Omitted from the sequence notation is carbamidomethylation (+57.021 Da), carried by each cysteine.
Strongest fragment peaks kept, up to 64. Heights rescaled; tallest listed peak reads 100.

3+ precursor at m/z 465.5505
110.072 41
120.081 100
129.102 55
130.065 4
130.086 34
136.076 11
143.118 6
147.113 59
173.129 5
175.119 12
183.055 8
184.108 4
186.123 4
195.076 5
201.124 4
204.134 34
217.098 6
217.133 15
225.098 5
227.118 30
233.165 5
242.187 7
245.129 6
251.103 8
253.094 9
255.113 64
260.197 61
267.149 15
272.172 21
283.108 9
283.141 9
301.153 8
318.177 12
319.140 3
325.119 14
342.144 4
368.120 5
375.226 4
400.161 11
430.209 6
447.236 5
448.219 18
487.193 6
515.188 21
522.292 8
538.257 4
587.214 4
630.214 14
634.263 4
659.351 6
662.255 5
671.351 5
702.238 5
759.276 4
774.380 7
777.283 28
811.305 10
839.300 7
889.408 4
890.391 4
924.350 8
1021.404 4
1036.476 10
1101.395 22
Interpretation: NPFFDDHFDIK [confident, 99%]
Modifications: none
Calculated mass: 1393.6303 Da
Precursor error: -0.4 ppm
Precursor neutral mass: 1393.630 Da
Annotation: 110.07 imm(H); 120.08 imm(F); 129.10 y1-H2O; 130.09 y1-NH3; 147.11 y1; 184.11 a2; 195.08 b2-NH3; 242.19 y2-H2O; 260.20 y2; 342.14 b3-NH3; 368.12 internal DDH; 375.23 y3; 400.16 internal DHF; 515.19 internal FDDH; 522.29 y4; 659.35 y5; 774.38 y6; 889.41 y7; 1036.48 y8

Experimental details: Species in the dataset: Spodoptera frugiperda and Trichoplusia ni. Sample details: strain: Sf21; material: cells; extract: tryptic peptides, high pH reversed-phase prefractionated; method: MaxQuant Andromeda peak list, HCD FTMS. Digest: trypsin. Where isotope peaks gave a fragment's charge, it was converted to its singly charged m/z.